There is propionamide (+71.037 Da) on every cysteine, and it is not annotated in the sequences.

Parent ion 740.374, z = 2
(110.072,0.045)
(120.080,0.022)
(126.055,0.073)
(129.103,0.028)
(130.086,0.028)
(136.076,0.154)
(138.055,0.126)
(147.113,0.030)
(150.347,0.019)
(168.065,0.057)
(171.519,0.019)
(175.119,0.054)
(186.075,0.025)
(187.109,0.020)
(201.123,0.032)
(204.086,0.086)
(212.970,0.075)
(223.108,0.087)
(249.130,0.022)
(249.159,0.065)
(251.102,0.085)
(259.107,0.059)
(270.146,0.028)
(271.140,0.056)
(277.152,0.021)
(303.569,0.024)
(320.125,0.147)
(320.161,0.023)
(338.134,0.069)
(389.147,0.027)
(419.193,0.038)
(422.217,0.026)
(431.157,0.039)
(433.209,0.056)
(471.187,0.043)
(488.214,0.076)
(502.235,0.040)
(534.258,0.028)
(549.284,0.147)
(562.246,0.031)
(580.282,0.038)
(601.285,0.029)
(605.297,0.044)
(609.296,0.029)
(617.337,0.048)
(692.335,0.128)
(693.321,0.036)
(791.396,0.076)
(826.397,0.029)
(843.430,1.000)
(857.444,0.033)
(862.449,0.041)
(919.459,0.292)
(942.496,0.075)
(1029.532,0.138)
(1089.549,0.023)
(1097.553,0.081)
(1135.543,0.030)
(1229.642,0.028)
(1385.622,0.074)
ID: SYSLSVPETGGVGAR
Confidence in the match: 99%
Alternative assignments: nothing close
Formula: C63H102N18O23; Theoretical neutral mass: 1478.7365 Da; Matched intensity: 48%; Cleavages seen: 7 of 14; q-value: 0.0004; From protein: UMP-CMP kinase 2, mitochondrial (CMPK2, F1N2W6); Protein positions: 203-217; Organism: Bos taurus; Precursor neutral mass: 1478.733 Da
Fragment assignments: 843.430 (y9) | 136.076 (immonium Y) | 320.125 (b3-H2O) | 1029.532 (y11) | 223.108 (a2) | 251.102 (b2) | 942.496 (y10) | 338.134 (b3) | 271.140 (int(GGVG)) | 433.209 (b4-H2O) | 175.119 (y1) | 617.337 (y7) | 201.123 (int(SL)) | 826.397 (y9-NH3) | 1229.642 (y13) | 422.217 (y9++) | 187.109 (int(SV))
Another precursor seems to contribute: EFDGIGAVSGGGATSR (2+, m/z 740.86): 562.246 (b5) | 605.297 (y7) | 692.335 (y8) | 791.396 (y9) | 919.459 (y11)

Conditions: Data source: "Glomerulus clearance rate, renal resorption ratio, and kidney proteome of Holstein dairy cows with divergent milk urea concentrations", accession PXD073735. The material is from Bos taurus. Recorded for this sample: strain: German Holstein; material: kidney cortex and medulla; medium: total mixed ration, 15% crude protein. The protease used was trypsin. Instrument of acquisition: Q Exactive HF.